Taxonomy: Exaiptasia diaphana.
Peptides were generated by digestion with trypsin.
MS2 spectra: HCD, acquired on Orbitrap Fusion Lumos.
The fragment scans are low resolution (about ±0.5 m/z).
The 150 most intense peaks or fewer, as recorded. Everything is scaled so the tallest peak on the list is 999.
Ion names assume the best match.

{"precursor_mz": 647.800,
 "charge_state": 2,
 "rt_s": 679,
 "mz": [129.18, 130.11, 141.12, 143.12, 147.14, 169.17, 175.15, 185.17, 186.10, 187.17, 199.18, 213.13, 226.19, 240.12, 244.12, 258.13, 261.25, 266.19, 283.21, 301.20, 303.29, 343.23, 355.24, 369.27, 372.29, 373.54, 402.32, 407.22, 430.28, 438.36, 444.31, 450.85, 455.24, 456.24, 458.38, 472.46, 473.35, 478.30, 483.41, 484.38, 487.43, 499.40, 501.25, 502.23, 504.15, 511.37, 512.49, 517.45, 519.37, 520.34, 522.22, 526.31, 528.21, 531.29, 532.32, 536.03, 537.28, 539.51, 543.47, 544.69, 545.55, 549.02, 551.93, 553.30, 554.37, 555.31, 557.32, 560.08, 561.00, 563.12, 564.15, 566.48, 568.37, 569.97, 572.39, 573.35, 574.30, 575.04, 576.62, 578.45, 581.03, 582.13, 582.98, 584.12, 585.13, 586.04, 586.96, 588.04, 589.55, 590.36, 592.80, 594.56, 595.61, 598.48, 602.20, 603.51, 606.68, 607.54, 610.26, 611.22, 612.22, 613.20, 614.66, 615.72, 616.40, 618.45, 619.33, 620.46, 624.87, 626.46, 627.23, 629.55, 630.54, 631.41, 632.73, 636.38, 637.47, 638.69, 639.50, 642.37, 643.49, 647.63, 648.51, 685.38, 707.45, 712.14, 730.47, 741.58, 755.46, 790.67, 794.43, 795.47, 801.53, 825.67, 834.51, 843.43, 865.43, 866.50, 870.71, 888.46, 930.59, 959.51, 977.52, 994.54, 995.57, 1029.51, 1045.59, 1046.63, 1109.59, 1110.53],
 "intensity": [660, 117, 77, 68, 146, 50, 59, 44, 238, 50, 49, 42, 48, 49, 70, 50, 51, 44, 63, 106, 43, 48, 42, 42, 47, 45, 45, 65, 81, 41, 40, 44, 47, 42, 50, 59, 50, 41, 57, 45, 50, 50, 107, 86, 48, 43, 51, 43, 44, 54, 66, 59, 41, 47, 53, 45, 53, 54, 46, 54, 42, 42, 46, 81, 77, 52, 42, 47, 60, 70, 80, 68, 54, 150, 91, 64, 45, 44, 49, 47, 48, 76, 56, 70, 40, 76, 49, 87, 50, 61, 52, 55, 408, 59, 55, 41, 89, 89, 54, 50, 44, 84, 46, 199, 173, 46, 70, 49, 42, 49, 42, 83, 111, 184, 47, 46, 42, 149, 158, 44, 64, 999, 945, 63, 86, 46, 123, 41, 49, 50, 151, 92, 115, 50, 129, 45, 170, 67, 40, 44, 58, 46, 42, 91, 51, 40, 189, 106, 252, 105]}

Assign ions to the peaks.
y(1) 147.14; y(3) 407.22; y(4) 522.22; y(5) 636.38; y(6) 707.45; y(7) 794.43; y(8) 865.43; y(9) 994.54; y(10) 1109.59; b(2) 186.10; b(3) 301.20; b(4) 430.28; b(5) 501.25; b(9) 888.46; y(1)-H2O 129.18; b(2)-NH3 169.17; b(3)-H2O 283.21; b(7)-NH3 642.37; y(7) 13C 795.47; y(8) 13C 866.50; y(9) 13C 995.57; y(10) 13C 1110.53

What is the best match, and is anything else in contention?
1. GKDEASANDM(+15.99)LK, very high

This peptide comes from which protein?
Spectrin beta chain (A0A913X4F3), residues 1666 to 1677; it is shared, with other genes numbering 1.